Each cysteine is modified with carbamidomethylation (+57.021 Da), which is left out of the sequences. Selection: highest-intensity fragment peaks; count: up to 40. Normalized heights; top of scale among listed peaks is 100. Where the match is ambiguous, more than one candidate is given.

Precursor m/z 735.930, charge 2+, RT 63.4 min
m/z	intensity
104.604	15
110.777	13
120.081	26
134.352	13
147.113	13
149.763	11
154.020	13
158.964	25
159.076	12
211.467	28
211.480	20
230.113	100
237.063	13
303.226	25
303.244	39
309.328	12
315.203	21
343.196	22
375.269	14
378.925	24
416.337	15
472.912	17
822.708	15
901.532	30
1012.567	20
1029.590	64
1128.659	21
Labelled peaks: y1+ = 147.113; y8+ = 901.532; y9+ = 1029.590; y10+ = 1128.659; b2+ = 159.076; b3+ = 230.113; b4+ = 343.196; y9-NH3+ = 1012.567; a4+ = 315.203
Best match: TGALVQLSNLIDVK (strong, 90%)
PTMs: none
Formula: C65H115N17O21
Explained intensity: 47%
Cleavages seen: 6 of 13
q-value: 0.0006
Protein: Cation or drug efflux system protein (slr0369, Q55584)

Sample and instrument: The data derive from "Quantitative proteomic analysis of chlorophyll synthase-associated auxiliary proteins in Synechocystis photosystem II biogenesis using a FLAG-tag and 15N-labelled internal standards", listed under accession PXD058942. Species: Synechocystis sp. PCC 6803. Experimental condition: strain: FLAG-ChlG/ΔchlG/ΔhliC; genotype: FLAG-tagged ChlG, chlG deletion, hliC knockout; material: thylakoid membranes; treatment: high light (300 µmol photons m-2 s-1); time: 2 h high light; medium: BG11; extract: anti-FLAG pulldown of FLAG-ChlG complexes. Proteolysis was carried out with trypsin. Data acquired on Q Exactive HF.